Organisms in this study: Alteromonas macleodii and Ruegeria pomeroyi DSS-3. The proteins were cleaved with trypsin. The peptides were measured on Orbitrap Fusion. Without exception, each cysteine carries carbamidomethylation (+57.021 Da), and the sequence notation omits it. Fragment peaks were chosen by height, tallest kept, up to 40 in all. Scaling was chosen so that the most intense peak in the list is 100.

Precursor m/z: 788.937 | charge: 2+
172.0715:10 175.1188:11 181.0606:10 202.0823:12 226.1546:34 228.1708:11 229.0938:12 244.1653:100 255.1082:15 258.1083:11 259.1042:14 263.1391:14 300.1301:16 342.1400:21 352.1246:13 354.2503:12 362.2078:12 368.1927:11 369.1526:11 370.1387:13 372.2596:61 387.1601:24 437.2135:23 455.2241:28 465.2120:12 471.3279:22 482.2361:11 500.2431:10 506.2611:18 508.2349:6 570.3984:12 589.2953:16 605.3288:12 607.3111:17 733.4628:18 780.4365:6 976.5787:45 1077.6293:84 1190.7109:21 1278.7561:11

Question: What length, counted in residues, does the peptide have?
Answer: Peptide length = 16 residues.

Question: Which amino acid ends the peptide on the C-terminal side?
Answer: Lysine (K)

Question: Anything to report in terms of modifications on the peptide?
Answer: No, there is none to report.

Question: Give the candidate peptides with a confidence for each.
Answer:
* AGGNSLTGSVYVVKPK (confident)

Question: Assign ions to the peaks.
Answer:
y2+ 244.1653
y3+ 372.2596
y4+ 471.3279
y5+ 570.3984
y6+ 733.4628
y9+ 976.5787
y10+ 1077.6293
y11+ 1190.7109
b4+ 300.1301
b5+ 387.1601
b6+ 500.2431
y2-H2O+ 226.1546
y3-H2O+ 354.2503
b5-H2O+ 369.1526
b5-NH3+ 370.1387
b6-H2O+ 482.2361
int GN 172.0715
int NS 202.0823
int VK 228.1708
int GGN 229.0938
int GNS 259.1042
int VY 263.1391
int VYV 362.2078

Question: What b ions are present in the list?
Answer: b4, b5 and b6.

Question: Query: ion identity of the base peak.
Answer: The identity of the m/z 244.1653 peak is y2+: the last 2 residues (PK), charge 1+.

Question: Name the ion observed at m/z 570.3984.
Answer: For m/z 570.3984, the assignment is y5+: the last 5 residues (VVKPK), charge 1+.

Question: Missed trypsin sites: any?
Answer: Zero.